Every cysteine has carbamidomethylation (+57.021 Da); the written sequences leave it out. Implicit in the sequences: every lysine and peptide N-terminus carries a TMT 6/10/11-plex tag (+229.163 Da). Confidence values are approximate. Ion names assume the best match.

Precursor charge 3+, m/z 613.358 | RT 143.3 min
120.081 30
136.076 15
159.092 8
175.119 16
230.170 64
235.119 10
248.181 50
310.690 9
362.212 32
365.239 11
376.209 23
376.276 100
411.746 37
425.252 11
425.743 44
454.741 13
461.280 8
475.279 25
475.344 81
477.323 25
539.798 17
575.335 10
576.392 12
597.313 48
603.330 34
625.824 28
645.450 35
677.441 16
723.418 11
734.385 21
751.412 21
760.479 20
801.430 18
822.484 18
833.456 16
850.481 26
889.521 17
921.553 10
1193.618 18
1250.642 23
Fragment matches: {"imm(F)": 120.08, "tag ion": 230.17, "b3++": 310.69, "b4++": 376.21, "y1": 376.28, "b5++": 425.74, "b6++": 475.28, "y2": 475.34, "b7++": 539.80, "b8++": 597.31, "b9++": 625.82, "y4": 645.45, "a4": 723.42, "b4-NH3": 734.39, "b4": 751.41, "y5": 760.48, "a5": 822.48, "b5-NH3": 833.46, "b5": 850.48, "y6": 889.52, "b8": 1193.62, "b9": 1250.64}
Interpretation: RFSMVVQ[Deamidated]DGIVK
Posterior probability: 99%
Monoisotopic mass: 1837.0537 Da
Intensity explained: 67%
Bond coverage: 9 of 11
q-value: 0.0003
Protein's organism: Homo sapiens
Neutral mass: 1837.052 Da
Order taken from the database: R1-S3

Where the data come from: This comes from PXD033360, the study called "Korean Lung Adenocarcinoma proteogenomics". The sample is from Homo sapiens. Experimental condition: material: lung tissue; clinical group: never-smoker lung adenocarcinoma without EGFR or ALK alteration; extract: tryptic peptides, high-pH reversed-phase fraction, global proteome; fraction: 9. Digestion: trypsin. Tandem mass spectra were obtained on Q Exactive by means of HCD fragmentation.